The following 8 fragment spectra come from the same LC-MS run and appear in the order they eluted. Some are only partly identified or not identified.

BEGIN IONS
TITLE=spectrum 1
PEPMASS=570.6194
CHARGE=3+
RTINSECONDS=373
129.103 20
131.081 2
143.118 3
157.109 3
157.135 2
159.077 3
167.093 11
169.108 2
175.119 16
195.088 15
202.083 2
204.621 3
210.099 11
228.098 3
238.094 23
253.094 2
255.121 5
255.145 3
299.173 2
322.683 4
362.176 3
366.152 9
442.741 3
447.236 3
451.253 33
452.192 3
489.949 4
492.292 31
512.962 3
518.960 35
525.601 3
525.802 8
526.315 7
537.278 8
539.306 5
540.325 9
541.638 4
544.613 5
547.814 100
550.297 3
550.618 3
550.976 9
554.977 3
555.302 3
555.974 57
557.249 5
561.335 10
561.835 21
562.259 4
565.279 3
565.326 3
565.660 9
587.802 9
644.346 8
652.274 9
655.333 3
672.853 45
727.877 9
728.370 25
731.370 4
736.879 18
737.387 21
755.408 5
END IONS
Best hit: [Carbamyl]-GHQGITGDKEGQQRR, 85%; or anything else, 15%
Precursor error: +0.6 ppm
Explained intensity: 35%
Species: Mus musculus
Assigned peaks: 157.109 y1-H2O; 175.119 y1; 210.099 a2; 238.094 b2; 299.173 int QGI; 322.683 y5++; 366.152 b3; 442.741 y7-NH3++; 451.253 y7++; 537.278 y9++; 562.259 b11++; 587.802 y10++; 672.853 y12++; 727.877 y13-H2O++; 728.370 y13-NH3++; 736.879 y13++; 737.387 y13++ isotope

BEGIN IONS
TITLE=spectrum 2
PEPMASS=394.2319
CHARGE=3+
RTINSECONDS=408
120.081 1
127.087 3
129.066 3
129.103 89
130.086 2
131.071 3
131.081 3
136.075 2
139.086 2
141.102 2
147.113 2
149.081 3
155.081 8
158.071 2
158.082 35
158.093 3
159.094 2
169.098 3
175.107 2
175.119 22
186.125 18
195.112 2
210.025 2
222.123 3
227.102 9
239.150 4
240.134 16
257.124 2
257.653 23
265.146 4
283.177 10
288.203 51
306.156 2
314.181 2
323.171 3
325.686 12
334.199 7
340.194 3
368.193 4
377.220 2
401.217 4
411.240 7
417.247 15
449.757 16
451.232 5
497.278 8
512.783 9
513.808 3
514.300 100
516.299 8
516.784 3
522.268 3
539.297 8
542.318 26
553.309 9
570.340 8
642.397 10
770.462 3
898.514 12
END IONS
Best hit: PGKGAQKPELR, 99%
Precursor error: +1.2 ppm
Explained intensity: 63%
Specificity: one end was not made by the enzyme
Assigned peaks: 127.087 a2; 129.066 int GA; 155.081 b2; 158.093 y1-NH3; 175.119 y1; 186.125 int GK; 227.102 int PE; 257.124 int GAQ; 257.653 y4++; 283.177 b3; 288.203 y2; 314.181 int GKGA; 323.171 b4-NH3; 325.686 b7-NH3++; 334.199 b7++; 340.194 b4; 377.220 y6-NH3++; 411.240 b5; 417.247 y3; 449.757 y8++; 497.278 y4-NH3; 513.808 y9++; 514.300 y4; 522.268 b6-NH3; 539.297 b6; 542.318 y10++; 642.397 y5; 770.462 y6; 898.514 y8

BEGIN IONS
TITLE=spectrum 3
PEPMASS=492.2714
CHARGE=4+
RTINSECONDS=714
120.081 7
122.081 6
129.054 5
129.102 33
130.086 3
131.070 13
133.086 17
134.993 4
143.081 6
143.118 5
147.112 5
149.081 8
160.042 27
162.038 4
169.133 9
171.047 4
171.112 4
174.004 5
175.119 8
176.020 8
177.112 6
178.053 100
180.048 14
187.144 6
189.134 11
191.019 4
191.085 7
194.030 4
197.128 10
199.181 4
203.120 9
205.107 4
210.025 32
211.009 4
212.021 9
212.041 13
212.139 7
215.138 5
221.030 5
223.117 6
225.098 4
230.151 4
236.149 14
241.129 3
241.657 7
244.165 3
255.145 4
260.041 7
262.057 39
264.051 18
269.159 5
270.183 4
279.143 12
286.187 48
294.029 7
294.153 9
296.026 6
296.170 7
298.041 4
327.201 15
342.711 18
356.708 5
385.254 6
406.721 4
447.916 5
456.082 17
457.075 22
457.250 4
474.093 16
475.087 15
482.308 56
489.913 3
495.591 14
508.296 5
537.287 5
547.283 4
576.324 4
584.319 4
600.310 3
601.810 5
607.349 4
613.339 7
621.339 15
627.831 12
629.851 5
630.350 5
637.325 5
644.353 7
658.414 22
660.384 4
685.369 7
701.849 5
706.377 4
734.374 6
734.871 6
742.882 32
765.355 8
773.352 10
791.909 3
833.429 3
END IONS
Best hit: SKRSPGVFRPEQDPVPR[Methyl], 90%
Precursor error: +1.0 ppm
Explained intensity: 24%
Species: Mus musculus
Assigned peaks: 120.081 imm F; 189.134 y1; 241.657 y4++; 269.159 y2-NH3; 286.187 y2; 356.708 b7++; 385.254 y3; 457.250 b12+++; 482.308 y4; 495.591 b13+++; 508.296 b9++; 584.319 y15+++; 613.339 b6; 621.339 b11++; 627.831 y10++; 685.369 b12++; 734.374 b13-NH3++; 734.871 b13-NH3++ isotope; 742.882 b13++

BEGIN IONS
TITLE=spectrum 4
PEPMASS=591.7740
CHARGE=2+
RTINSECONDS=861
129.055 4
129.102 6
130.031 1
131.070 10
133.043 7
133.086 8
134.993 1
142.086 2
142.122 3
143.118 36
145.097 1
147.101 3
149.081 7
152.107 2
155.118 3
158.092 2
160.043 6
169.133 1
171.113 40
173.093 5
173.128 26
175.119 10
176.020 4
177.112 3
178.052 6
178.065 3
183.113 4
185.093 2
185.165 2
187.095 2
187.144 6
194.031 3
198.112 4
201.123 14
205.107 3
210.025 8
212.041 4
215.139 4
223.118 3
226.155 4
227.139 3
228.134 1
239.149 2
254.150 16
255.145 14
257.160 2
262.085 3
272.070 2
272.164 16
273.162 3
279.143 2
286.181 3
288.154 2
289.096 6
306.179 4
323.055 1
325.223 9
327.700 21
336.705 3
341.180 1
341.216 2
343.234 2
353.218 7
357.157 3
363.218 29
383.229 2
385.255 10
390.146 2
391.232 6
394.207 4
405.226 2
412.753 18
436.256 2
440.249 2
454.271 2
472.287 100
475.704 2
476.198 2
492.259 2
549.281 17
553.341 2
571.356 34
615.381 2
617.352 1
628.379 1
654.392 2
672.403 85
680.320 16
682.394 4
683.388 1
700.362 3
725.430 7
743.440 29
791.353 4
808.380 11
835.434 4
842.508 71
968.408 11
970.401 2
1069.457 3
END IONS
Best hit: LTC[Carbamidomethyl]QMGSMVR, 90%
Precursor error: -1.8 ppm
Explained intensity: 12%
Species: Mus musculus
Specificity: one end was not made by the enzyme
Assigned peaks: 133.043 imm C(cam); 158.092 y1-NH3; 175.119 y1; 187.144 a2; 215.139 b2; 257.160 y2-NH3; 357.157 b3-H2O; 405.226 y3; 475.704 y8-H2O++; 476.198 y8-NH3++; 492.259 y4; 549.281 y5; 680.320 y6; 791.353 y7-NH3; 808.380 y7; 968.408 y8; 1069.457 y9

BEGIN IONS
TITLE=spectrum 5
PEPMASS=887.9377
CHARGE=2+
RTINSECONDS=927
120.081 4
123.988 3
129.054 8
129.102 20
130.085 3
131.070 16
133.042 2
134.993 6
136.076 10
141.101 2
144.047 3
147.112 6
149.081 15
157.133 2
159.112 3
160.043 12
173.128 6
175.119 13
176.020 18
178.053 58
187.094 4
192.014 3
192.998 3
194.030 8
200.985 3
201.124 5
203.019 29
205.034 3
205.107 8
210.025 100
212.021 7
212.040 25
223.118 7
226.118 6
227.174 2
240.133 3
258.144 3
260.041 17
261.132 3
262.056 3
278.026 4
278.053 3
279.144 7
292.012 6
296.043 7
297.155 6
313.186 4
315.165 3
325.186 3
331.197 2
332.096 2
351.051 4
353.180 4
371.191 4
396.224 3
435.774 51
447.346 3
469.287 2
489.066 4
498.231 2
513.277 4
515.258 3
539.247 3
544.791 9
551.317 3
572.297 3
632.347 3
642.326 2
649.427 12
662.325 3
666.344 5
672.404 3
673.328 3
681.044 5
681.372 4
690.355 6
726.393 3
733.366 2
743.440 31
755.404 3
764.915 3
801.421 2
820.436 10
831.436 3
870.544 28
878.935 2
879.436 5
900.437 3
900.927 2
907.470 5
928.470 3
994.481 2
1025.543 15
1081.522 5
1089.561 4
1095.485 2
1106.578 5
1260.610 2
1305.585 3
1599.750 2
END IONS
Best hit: ALQRPENATMFPQDR as its M+1 isotope, 35%; or anything else, 65%
Assigned peaks: 120.081 imm F; 157.133 a2; 175.119 y1; 313.186 b3; 469.287 b4; 498.231 y4-NH3; 515.258 y4; 662.325 y5; 878.935 prec-NH3++; 879.436 prec-NH3++ isotope; 1305.585 y11; 1599.750 b14

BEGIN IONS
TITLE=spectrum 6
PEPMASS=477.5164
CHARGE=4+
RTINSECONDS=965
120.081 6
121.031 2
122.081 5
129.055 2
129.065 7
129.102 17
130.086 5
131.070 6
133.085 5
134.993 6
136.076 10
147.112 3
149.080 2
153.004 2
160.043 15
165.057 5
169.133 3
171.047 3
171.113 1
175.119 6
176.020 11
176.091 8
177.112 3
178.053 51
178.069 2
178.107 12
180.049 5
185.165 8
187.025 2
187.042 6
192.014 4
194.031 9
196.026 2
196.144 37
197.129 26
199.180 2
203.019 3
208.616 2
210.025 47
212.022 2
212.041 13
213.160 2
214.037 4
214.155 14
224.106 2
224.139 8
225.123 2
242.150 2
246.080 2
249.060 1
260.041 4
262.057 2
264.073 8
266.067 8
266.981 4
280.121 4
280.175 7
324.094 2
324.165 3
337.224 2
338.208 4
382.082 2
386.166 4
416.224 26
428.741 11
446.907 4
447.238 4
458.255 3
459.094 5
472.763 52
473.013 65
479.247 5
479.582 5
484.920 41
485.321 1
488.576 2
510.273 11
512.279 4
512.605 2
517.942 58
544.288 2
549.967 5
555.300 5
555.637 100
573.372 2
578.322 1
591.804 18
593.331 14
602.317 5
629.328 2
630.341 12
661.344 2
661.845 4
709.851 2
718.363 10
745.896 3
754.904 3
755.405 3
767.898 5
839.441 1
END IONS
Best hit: QILVNRYYGNIRPSGR as its M+1 isotope, 95%; or QILVN[Deamidated]RYYGNIRPSGR, 5%
The extra dalton could be deamidation or an isotope peak.
Explained intensity: 52%
Species: Mus musculus
Assigned peaks, taking the likeliest candidate: 136.076 imm Y; 175.119 y1; 185.165 int LV-CO; 208.616 y4++; 213.160 int LV; 214.155 a2; 224.139 b2-H2O; 225.123 b2-NH3; 242.150 b2; 337.224 b3-H2O; 338.208 b3-NH3; 416.224 y4; 428.741 y8++; 446.907 y11+++; 447.238 y11+++ isotope; 472.763 prec-H2O++++; 473.013 prec-NH3++++; 484.920 y12+++; 510.273 y9++; 517.942 y13+++; 555.300 y5-NH3; 555.637 y14+++; 591.804 y10++; 593.331 y15+++; 602.317 b10-H2O++; 661.344 y11-NH3++; 661.845 y11-NH3++ isotope; 718.363 y12-NH3++; 767.898 y13-NH3++; 839.441 y8-NH3

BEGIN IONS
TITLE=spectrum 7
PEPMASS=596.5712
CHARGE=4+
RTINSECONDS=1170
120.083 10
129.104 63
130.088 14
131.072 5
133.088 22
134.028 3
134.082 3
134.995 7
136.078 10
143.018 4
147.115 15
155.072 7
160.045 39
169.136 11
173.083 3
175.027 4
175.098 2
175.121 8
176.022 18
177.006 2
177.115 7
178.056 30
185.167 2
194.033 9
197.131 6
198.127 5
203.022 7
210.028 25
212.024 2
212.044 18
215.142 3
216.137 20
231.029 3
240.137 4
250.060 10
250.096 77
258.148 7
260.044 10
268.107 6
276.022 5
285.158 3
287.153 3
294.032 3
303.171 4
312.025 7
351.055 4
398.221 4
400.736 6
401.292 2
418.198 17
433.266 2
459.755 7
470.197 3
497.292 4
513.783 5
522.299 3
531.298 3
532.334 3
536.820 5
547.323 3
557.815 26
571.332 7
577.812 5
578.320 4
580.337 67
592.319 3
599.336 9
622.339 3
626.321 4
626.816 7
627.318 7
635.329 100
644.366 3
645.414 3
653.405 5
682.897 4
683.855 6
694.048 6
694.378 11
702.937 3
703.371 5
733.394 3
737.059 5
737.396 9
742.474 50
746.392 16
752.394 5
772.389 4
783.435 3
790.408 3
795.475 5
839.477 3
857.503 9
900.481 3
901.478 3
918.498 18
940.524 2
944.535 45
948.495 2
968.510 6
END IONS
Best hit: RSPGVFRPEQDPVPR[Methyl]MPFEK, 80%; or anything else, 20%
Assigned peaks: 120.083 imm F; 129.104 y1-H2O; 130.088 y1-NH3; 147.115 y1; 258.148 y2-H2O; 398.221 b4; 400.736 b7++; 459.755 y7++; 470.197 int PEQD; 497.292 b5; 513.783 b9++; 557.815 y9++; 577.812 b10++; 578.320 b15+++; 592.319 prec-NH3++++; 626.321 b11-H2O++; 626.816 b11-NH3++; 627.318 b11-NH3++ isotope; 635.329 b11++; 644.366 b6; 683.855 b12++; 703.371 b18+++; 733.394 b13++; 746.392 b19+++; 772.389 int PR[Methyl]MPFE; 783.435 b7-NH3; 900.481 y7-H2O; 901.478 y7-NH3; 918.498 y7

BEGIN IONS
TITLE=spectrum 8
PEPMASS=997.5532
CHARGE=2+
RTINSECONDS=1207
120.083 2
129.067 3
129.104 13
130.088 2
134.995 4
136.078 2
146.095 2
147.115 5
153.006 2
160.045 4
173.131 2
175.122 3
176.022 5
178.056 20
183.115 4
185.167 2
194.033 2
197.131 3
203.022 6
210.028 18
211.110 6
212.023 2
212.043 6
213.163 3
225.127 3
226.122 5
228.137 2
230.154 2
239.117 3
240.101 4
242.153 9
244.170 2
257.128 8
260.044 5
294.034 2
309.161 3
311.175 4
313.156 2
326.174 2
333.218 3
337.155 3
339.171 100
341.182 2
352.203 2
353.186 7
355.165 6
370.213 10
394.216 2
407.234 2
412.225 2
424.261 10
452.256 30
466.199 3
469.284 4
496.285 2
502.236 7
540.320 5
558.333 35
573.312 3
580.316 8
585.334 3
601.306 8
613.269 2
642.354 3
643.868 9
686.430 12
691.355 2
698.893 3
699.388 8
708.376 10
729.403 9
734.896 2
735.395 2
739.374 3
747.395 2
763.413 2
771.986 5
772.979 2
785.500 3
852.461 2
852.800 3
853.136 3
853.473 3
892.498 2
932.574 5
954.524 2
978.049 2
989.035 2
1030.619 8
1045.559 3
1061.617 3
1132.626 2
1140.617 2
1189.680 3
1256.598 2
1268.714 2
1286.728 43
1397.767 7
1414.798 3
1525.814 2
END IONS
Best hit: EVQLQQSGPELVKPGASVK, 90%
Precursor error: +3.7 ppm
Explained intensity: 42%
Assigned peaks: 129.104 y1-H2O; 130.088 y1-NH3; 147.115 y1; 211.110 b2-H2O; 226.122 int PGA; 313.156 int PGAS; 333.218 y3; 339.171 b3-H2O; 370.213 int QLQ; 412.225 int PGASV; 452.256 b4-H2O; 469.284 int VQLQ; 540.320 y6-H2O; 558.333 y6; 580.316 b5-H2O; 686.430 y7; 708.376 b6-H2O; 785.500 y8

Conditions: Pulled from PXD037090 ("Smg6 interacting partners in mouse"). Source species: Mus musculus. The sample: material: testis lysate; treatment: immunoprecipitation with anti-SMG7. Proteins were subjected to digestion with trypsin. Note that the data were acquired on LTQ Orbitrap Elite with HCD fragmentation.